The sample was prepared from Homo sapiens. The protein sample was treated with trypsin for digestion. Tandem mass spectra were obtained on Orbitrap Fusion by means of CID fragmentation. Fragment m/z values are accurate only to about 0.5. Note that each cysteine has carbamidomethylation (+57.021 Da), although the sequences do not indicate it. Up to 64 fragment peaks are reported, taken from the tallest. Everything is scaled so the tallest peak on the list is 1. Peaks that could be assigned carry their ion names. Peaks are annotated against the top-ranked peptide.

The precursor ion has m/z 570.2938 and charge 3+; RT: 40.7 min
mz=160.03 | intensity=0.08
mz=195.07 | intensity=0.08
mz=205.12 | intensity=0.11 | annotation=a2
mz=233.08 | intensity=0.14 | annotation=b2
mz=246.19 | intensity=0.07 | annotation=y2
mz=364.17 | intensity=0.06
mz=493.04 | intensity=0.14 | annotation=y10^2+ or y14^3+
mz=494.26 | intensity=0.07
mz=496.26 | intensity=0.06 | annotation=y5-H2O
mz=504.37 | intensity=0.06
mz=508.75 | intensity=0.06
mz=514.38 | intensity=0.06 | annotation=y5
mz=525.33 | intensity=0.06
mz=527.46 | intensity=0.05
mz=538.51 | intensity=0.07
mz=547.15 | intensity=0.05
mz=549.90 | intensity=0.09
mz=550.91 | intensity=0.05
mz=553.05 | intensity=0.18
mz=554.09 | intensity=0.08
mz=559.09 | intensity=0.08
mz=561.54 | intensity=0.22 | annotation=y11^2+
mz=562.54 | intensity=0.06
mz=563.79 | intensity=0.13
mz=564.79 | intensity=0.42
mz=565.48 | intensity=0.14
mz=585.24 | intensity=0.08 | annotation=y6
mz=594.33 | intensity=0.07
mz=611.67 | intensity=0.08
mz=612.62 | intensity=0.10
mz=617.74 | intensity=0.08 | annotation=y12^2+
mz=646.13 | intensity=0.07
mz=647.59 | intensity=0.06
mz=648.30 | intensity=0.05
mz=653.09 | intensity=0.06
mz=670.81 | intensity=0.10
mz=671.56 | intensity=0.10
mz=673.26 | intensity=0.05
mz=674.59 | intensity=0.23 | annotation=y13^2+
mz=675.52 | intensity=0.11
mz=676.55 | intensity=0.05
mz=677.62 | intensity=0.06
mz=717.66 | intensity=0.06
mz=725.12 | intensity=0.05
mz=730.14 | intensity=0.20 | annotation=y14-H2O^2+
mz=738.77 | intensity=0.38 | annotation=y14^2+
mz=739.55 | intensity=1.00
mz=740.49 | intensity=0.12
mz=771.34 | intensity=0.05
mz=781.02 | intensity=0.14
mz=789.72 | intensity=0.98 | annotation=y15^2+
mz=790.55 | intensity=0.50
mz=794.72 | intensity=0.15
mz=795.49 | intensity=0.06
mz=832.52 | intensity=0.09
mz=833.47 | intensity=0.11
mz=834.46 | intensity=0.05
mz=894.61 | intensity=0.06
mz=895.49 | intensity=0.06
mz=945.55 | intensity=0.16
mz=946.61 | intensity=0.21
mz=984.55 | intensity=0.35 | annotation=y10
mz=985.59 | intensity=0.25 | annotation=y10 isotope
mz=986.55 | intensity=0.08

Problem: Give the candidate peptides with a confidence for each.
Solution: MTEILHPSSQAPNGVK
Match confidence: near certain
Could also be: -

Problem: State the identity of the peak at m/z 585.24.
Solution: m/z 585.24 represents y6, namely the last 6 residues (APNGVK), charge 1+.

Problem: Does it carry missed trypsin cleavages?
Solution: There are none.

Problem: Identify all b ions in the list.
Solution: b2.

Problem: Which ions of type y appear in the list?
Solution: y2, y5, y6, y10, y11, y12, y13, y14 and y15.